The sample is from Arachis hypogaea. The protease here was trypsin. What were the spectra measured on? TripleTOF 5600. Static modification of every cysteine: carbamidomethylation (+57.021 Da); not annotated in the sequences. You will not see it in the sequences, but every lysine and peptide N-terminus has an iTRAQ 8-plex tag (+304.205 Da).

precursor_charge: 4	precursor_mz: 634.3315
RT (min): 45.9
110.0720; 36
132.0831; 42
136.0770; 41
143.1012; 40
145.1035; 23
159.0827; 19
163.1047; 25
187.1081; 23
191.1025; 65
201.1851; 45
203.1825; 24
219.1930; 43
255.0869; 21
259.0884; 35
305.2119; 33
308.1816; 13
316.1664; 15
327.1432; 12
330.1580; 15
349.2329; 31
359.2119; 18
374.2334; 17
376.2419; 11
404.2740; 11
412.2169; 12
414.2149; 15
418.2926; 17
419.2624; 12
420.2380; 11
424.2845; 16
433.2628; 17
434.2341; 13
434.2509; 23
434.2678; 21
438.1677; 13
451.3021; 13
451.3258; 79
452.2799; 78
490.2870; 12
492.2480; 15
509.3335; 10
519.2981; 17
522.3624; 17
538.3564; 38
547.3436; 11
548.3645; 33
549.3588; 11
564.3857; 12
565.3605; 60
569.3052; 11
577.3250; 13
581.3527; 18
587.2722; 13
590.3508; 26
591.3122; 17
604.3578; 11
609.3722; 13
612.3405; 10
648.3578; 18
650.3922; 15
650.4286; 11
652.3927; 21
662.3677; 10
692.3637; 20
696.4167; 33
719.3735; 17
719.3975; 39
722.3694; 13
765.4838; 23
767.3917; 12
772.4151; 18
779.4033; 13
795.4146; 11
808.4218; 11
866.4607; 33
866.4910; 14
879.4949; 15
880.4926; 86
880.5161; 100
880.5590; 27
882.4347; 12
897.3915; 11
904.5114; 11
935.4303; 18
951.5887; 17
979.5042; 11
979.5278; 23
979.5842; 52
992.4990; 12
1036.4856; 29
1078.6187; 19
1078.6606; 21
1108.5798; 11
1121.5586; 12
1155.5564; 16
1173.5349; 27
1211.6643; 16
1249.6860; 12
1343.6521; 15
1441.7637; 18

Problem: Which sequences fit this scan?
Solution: ELGDFLLVGIHTDQTVSETR, 0.99

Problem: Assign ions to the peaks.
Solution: H immonium at 110.07, whole tag at 305.21, b1+ at 434.25, y4+ at 492.25, b2+ at 547.34, y10++ at 587.27, y5+ at 591.31, b3+ at 604.36, y6+ at 692.36, b4+ at 719.40, b5+ at 866.46, y8+ at 935.43, b6+ at 979.53, y9+ at 1036.49, b18-NH3++ at 1121.56, y10-H2O+ at 1155.56, y10+ at 1173.53, y12+ at 1343.65

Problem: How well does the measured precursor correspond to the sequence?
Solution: Since the calculated m/z is 634.3405, the error works out to -14.3 ppm.

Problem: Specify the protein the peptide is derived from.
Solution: Ethanolamine-phosphate cytidylyltransferase (PECT, A0A0R4VP56), residues 280 to 299.

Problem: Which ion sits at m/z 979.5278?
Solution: The ion at m/z 979.5278 is b6+, corresponding to the first 6 residues (ELGDFL), charge 1+.

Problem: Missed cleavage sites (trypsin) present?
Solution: None were missed.